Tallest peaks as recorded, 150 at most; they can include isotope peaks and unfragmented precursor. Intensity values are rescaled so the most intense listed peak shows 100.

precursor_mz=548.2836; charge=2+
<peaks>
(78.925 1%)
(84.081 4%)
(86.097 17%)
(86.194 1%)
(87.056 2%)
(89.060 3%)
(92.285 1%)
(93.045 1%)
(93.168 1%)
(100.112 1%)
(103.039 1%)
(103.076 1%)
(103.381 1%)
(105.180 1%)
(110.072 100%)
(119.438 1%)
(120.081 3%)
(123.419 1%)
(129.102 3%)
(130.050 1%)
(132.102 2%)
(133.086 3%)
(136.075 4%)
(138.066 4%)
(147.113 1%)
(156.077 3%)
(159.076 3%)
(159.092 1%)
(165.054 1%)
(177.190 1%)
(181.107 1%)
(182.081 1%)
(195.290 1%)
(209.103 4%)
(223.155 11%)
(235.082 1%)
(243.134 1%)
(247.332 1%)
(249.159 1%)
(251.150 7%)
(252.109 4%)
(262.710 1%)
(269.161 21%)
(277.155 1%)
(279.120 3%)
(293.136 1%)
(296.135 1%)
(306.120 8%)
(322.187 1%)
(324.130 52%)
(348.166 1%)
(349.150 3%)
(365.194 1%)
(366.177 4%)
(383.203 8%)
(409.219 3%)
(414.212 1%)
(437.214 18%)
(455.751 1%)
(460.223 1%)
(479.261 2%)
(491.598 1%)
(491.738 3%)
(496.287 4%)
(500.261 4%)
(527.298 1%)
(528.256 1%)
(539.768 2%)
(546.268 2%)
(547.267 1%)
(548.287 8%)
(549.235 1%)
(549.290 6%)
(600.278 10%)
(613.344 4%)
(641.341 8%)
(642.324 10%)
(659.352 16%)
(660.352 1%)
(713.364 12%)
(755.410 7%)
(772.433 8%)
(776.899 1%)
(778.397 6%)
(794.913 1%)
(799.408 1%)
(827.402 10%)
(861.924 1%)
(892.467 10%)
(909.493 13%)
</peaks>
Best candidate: DAHIYLNHI, probability 99%
Monoisotopic mass: 1094.5509 Da | Matched intensity: 77% | Species: Homo sapiens | Order taken from the database: D1-A2
Fragment matches: L/I immonium at 86.10, N immonium at 87.06, H immonium at 110.07, y1 at 132.10, Y immonium at 136.08, a2 at 159.08, int AH-CO at 181.11, int AH at 209.10, int IY-CO at 249.16, y2-H2O at 251.15, int NH at 252.11, y2 at 269.16, int IY at 277.16, a3 at 296.14, b3-H2O at 306.12, int AHI at 322.19, b3 at 324.13, y3-H2O at 365.19, y3-NH3 at 366.18, y3 at 383.20, a4 at 409.22, int HIY at 414.21, b4 at 437.21, y4-NH3 at 479.26, y4 at 496.29, int HIYL at 527.30, int YLNH at 528.26, precursor-NH3 2+ at 539.77, b5 at 600.28, y5-NH3 at 642.32, y5 at 659.35, y5 iso1 at 660.35, b6 at 713.36, y6-NH3 at 755.41, y6 at 772.43, a7 at 799.41, b7 at 827.40, y7-NH3 at 892.47, y7 at 909.49

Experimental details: The sample was obtained from Homo sapiens. Sample details: material: ovarian tumor tissue; clinical group: high-grade serous ovarian carcinoma; extract: MHC class I immunoprecipitated peptides (W6/32). The peptides were not produced by a protease digestion step. Measured on Q Exactive HF.